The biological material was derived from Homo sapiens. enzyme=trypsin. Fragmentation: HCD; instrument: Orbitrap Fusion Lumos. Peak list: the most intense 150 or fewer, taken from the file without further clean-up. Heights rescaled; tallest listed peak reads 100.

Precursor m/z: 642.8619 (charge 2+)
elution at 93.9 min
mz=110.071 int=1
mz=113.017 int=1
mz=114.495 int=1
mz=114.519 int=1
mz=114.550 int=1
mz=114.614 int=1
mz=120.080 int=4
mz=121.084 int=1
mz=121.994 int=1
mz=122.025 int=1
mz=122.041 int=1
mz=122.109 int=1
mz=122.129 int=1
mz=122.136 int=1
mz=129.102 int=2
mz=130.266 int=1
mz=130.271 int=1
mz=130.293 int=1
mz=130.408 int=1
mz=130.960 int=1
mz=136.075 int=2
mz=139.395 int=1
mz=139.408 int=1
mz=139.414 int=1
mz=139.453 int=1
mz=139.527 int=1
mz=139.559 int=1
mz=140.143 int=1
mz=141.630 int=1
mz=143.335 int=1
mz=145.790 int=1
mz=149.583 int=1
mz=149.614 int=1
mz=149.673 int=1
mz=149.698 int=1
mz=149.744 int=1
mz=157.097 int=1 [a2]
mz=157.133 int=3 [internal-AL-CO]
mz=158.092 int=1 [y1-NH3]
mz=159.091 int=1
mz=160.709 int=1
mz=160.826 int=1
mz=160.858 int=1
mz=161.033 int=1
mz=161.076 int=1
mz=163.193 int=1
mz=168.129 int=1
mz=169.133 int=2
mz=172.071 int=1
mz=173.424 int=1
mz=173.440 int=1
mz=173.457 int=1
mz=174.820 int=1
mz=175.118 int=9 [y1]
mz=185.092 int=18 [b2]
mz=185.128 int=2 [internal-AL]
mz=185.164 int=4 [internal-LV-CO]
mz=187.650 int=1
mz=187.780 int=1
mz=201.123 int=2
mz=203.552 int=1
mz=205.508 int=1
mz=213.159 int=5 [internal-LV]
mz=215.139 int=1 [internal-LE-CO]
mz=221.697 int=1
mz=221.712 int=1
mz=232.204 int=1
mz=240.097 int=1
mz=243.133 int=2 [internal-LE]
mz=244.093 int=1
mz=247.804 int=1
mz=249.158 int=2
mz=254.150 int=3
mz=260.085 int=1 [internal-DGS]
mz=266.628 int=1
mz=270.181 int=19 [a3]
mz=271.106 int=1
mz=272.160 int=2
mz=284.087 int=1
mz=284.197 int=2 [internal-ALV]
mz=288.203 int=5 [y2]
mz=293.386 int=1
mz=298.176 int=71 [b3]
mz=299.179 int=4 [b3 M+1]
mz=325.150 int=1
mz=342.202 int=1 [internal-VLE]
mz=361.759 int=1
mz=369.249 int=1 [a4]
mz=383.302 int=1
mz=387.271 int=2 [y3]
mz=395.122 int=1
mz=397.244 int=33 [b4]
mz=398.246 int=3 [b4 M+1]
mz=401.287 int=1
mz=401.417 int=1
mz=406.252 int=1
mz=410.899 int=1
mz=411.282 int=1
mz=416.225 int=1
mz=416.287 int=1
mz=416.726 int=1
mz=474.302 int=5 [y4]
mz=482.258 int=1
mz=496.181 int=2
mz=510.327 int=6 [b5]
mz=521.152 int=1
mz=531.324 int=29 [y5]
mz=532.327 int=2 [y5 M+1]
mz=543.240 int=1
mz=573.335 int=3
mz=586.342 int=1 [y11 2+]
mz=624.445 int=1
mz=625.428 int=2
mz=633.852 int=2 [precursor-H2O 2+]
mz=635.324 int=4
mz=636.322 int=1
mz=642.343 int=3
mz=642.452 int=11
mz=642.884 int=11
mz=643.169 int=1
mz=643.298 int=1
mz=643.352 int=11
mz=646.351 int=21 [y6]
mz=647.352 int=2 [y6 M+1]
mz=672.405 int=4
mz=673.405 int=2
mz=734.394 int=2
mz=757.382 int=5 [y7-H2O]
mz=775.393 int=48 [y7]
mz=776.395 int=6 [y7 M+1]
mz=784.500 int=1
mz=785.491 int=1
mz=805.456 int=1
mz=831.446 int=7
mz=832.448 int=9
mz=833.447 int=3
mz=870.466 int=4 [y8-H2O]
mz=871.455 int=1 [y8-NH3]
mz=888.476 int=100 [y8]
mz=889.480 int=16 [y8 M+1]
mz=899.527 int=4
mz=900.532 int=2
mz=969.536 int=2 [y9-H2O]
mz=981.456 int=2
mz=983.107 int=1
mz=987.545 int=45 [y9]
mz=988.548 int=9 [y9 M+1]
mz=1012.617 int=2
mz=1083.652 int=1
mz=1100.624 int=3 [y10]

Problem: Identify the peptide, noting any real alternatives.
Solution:
* [Acetyl]-AALVLEDGSVLR [99%]

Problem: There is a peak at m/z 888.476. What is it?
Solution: The peak at m/z 888.476 is y8: the last 8 residues (LEDGSVLR), charge 1+.

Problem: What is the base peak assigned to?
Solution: m/z 888.476 is identified as y8, representing the last 8 residues (LEDGSVLR), charge 1+.